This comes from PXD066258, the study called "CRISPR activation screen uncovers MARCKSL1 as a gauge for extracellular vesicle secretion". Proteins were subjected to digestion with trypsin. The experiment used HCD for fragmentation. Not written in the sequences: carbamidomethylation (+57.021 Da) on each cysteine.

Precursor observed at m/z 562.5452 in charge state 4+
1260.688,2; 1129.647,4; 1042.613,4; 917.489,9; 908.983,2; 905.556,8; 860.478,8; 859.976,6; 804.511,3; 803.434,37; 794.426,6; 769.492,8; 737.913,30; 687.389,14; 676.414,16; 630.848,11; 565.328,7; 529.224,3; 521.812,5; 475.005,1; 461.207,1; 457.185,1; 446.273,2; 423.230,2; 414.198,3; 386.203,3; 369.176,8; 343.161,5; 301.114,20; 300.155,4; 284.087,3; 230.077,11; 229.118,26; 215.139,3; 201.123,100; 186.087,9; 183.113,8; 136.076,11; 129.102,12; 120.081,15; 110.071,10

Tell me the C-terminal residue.
Lysine (K)

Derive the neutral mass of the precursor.
2246.152 Da, where the mass equals 4 times (m/z − 1.00728).

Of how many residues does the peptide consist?
Residue count: 19.

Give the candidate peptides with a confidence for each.
DLANDIMTLMSHTKPYIRK (confident)

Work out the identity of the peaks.
- 201.12: a2
- 803.43: y13^2
- 737.91: y12^2
- 229.12: b2
- 301.11: internal AND
- 676.41: y5
- 687.39: y11^2
- 129.10: y1-H2O
- 136.08: imm(Y)
- 630.85: y10^2
- 230.08: internal ND
- 110.07: imm(H)
- 186.09: internal AN
- 917.49: y15^2
- 860.48: y14^2+i
- 905.56: y7
- 565.33: y9^2
- 794.43: y13-H2O^2
- 859.98: y14^2
- 343.16: internal NDI
- 521.81: y8^2
- 1129.65: y9
- 300.16: b3
- 1042.61: y8
- 386.20: a4
- 215.14: internal TL
- 804.51: y6
- 414.20: b4
- 529.22: b5
- 1260.69: y10
- 908.98: y15-NH3^2
- 457.19: internal MSHT
- 461.21: internal DIMT

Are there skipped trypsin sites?
Number missed: 1, directly after R18.

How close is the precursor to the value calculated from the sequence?
m/z calculated: 562.5461. Resulting error: -1.5 ppm.

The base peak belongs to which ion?
The identity of the m/z 201.123 peak is a2: the first 2 residues (DL), charge 1+, minus CO.